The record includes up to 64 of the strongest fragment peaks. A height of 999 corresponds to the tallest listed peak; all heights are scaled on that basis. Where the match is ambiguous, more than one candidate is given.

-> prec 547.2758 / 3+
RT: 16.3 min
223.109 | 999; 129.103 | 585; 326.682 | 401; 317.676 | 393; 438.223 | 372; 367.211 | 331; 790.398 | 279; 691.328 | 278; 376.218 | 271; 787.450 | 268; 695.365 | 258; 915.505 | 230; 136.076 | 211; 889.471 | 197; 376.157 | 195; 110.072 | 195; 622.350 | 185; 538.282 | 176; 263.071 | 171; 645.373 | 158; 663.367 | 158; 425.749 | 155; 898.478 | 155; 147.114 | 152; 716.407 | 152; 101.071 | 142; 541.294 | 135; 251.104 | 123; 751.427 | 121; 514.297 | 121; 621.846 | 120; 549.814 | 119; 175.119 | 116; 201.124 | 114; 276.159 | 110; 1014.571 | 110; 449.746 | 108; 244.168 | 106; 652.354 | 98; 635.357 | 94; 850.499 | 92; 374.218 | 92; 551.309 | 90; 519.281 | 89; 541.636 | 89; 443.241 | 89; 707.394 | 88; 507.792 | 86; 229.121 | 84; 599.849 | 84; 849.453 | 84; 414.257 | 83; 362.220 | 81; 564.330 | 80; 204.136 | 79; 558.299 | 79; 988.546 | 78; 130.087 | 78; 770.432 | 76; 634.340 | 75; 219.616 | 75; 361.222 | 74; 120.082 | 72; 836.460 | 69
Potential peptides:
#1 SYM[Oxidation]DLVQAANQQKK (0.99)
Modifications: oxidation on M3 | Monoisotopic mass: 1638.8036 Da | Share of listed intensity explained: 42% | Bonds covered: 9 of 13 | Protein match: L-serine dehydratase (DEACI_0848, A0A8S0VY86) | Residues: 3-16
Peaks accounted for: 223.109 is a2, 129.103 is y1-H2O, 787.450 is y7, 695.365 is y12++, 915.505 is y8, 136.076 is imm Y, 376.157 is internal M[Oxidation]DL, 645.373 is y5, 663.367 is y12-CH4SO++, 898.478 is y8-NH3, 147.114 is y1, 716.407 is y6, 101.071 is imm Q, 251.104 is b2, 514.297 is y4-NH3, 621.846 is y11++, 1014.571 is y9, 449.746 is y8-NH3++, 507.792 is y9++, 564.330 is y10++, 130.087 is y1-NH3
Further peaks fit a co-eluting peptide: RGSHITVVVGDKKED (3+, m/z 547.30): 438.223 is b4, 519.281 is y4, 551.309 is b5, 652.354 is b6, 691.328 is y6, 751.427 is b7, 790.398 is y7, 850.499 is b8, 889.471 is y8

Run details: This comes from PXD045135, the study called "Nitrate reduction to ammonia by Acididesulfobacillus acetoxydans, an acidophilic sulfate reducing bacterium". The material is from Acididesulfobacillus acetoxydans. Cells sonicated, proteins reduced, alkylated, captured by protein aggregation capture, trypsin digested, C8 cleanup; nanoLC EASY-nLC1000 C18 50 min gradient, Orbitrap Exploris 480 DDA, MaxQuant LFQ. Sample details: strain: DSM 29876; material: cells; medium: anoxic basal medium with glycerol and yeast extract; time: mid-exponential phase; treatment: sulfate as electron acceptor (20 mM sulfate). Proteins were proteolysed with trypsin. Note that the data were acquired on Orbitrap Exploris 480 with HCD fragmentation.